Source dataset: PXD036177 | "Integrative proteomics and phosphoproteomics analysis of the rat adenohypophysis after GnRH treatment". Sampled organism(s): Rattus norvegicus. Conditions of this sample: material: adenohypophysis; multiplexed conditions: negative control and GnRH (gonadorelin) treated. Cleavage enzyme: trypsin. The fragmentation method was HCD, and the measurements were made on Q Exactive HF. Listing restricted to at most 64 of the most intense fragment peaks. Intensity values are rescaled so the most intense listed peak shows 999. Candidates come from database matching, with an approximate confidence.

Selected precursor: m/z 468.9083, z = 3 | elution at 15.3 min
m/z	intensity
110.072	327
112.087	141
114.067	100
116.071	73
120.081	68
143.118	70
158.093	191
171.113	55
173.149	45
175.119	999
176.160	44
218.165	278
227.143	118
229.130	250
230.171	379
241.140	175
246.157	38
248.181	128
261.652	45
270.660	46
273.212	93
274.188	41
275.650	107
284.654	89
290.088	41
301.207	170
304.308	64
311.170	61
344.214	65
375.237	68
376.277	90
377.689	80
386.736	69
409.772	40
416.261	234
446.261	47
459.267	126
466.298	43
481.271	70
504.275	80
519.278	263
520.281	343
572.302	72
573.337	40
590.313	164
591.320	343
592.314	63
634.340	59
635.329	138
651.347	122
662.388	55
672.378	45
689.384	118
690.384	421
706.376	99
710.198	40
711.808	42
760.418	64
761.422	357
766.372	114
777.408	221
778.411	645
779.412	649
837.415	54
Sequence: (tmt)-NHSADFETVR (secure, 99%)
Mods: a TMT 6/10/11-plex tag on the N-terminus; Chemical formula: C57[13C]4H94N17[15N]O20; Monoisotopic mass: 1403.6996 Da; Mass error: +2.4 ppm; Explained intensity: 33%; Bond coverage: 9 of 9; Organism: Rattus norvegicus; Observed mass: 1403.703 Da; Termini: one end was not made by the enzyme; Order not shown by the fragments: none
Interpreted peaks: [(110.072, "imm H"), (112.087, "imm R-NH3"), (120.081, "imm F"), (158.093, "y1-NH3"), (175.119, "y1"), (230.171, "whole tag"), (241.140, "b2^2"), (274.188, "y2"), (275.650, "b3-H2O^2"), (284.654, "b3^2"), (311.170, "b4-H2O^2"), (344.214, "b1"), (375.237, "y3"), (377.689, "b5^2"), (481.271, "b2"), (504.275, "y4"), (651.347, "y5"), (766.372, "y6"), (837.415, "y7")]